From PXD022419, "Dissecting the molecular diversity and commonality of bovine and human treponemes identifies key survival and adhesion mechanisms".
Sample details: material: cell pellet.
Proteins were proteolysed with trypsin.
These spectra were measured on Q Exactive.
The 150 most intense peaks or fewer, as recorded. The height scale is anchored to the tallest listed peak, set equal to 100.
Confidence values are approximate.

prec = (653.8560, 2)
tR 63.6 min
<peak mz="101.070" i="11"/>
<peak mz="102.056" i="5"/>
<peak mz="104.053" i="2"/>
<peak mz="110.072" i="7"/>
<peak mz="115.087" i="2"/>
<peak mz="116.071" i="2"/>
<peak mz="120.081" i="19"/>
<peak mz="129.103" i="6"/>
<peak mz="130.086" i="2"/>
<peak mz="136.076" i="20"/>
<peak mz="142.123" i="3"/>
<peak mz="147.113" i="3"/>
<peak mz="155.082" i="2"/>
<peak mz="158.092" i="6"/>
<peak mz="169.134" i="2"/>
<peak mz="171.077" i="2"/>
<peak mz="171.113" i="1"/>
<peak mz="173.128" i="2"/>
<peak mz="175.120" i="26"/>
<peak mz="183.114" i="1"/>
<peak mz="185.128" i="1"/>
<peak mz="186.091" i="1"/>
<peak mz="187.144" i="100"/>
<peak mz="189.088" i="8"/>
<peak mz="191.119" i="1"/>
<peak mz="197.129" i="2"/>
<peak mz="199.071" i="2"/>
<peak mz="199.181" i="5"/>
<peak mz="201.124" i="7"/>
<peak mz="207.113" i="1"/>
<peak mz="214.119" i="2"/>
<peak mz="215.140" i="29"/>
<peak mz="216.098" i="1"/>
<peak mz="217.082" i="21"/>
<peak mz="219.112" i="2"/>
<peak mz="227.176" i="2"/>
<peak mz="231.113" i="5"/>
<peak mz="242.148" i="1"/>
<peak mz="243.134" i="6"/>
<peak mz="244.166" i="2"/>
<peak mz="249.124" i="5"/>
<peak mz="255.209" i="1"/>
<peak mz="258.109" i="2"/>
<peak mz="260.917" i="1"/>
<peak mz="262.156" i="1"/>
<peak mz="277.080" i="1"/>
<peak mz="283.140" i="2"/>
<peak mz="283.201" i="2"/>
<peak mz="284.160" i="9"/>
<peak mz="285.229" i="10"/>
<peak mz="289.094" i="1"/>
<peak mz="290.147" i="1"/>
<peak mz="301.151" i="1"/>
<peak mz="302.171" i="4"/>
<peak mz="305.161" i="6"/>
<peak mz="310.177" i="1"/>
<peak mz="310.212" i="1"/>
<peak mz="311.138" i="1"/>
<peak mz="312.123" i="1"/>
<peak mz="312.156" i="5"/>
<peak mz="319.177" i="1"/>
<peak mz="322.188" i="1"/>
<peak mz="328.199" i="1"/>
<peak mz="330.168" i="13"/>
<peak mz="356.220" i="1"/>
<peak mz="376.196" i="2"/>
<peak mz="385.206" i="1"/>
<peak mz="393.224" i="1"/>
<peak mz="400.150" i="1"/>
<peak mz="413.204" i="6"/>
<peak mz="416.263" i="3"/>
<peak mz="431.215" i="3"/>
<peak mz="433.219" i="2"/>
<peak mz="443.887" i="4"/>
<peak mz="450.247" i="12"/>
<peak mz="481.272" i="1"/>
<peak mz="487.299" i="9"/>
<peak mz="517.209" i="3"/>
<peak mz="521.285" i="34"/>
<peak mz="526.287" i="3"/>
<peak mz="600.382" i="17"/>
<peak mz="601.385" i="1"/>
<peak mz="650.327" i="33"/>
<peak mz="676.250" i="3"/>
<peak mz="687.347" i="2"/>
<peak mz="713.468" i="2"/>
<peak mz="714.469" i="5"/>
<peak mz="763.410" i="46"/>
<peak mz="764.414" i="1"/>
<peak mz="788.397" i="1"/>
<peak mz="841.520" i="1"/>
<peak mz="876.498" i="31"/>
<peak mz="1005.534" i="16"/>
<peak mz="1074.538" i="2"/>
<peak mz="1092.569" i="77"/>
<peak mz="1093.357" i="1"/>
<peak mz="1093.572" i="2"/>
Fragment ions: 175.12 (y1 +R) | 322.19 (y2 +F) | 393.22 (y3 +A) | 450.25 (y4 +G) | 521.29 (y5 +A) | 650.33 (y6 +E) | 763.41 (y7 +L) | 876.50 (y8 +L) | 1005.53 (y9 +E) | 1092.57 (y10 +S) | 215.14 (b2 +TL) | 302.17 (b3 +S) | 431.22 (b4 +E) | 158.09 (y1-NH3) | 305.16 (y2-NH3) | 376.20 (y3-NH3) | 433.22 (y4-NH3) | 197.13 (b2-H2O) | 284.16 (b3-H2O) | 413.20 (b4-H2O) | 526.29 (b5-H2O) | 187.14 (a2) | 173.13 (int(LS-CO)) | 183.11 (int(LS-H2O)) | 189.09 (int(SE-CO)) | 191.12 (int(AF-CO)) | 199.07 (int(SE-H2O)) | 199.18 (int(LL-CO)) | 201.12 (int(LS)) | 217.08 (int(SE)) | 219.11 (int(AF)) | 227.18 (int(LL)) | 243.13 (int(EL)) | 258.11 (int(EAG)) | 312.16 (int(LSE-H2O)) | 330.17 (int(LSE)) | 356.22 (int(ELL)) | 102.06 (imm. E) | 120.08 (imm. F) | 764.41 (y7 M+1) | 1093.57 (y10 M+1)
Possible identities:
1. TLSELLEAGAFR	very strong
Modifications: none; Molecular formula: C58H95N15O19; Theoretical neutral mass: 1305.6929 Da; Error: +3.5 ppm; Bond coverage: 10 of 11; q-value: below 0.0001; Precursor neutral mass: 1305.697 Da; Residues the ladder does not order: T1-L2
Likely co-fragmented peptide: EFGGSDTYATSQILAAAVR (3+), giving 416.26 (y4) | 487.30 (y5) | 600.38 (y6) | 713.47 (y7)